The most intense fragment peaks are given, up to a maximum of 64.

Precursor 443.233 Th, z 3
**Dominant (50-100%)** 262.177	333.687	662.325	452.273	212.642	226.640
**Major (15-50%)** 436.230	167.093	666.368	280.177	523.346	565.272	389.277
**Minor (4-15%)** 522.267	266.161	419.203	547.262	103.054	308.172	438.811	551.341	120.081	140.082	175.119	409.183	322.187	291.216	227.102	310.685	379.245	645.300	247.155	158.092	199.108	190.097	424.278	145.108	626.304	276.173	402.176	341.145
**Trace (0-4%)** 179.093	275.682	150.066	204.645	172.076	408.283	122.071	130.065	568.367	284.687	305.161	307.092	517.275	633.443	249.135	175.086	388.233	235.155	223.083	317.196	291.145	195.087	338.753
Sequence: (+144.10)-LH(+57.02)VDPENFR - 75%; alternatively none of these - 25%
Annotation:
175.12: y1+
322.19: y2+
436.23: y3+
565.27: y4+
662.33: y5+
452.27: b2+
226.64: b2++
551.34: b3+
276.17: b3++
666.37: b4+
333.69: b4++
158.09: y1-NH3+
305.16: y2-NH3+
419.20: y3-NH3+
547.26: y4-H2O+
645.30: y5-NH3+
424.28: a2+
523.35: a3+
199.11: internal PE-CO
227.10: internal PE
341.15: internal PEN
409.18: internal H(+57.02)VD
120.08: imm(F)
145.11: cleaved tag

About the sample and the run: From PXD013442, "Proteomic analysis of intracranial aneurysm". The sample is from Homo sapiens. Sample details: material: brain vessel tissue; groups in itraq mix: control and three intracranial aneurysm subgroups (pooled). Proteins were subjected to digestion with trypsin. Instrument = LTQ Orbitrap; fragmentation = HCD.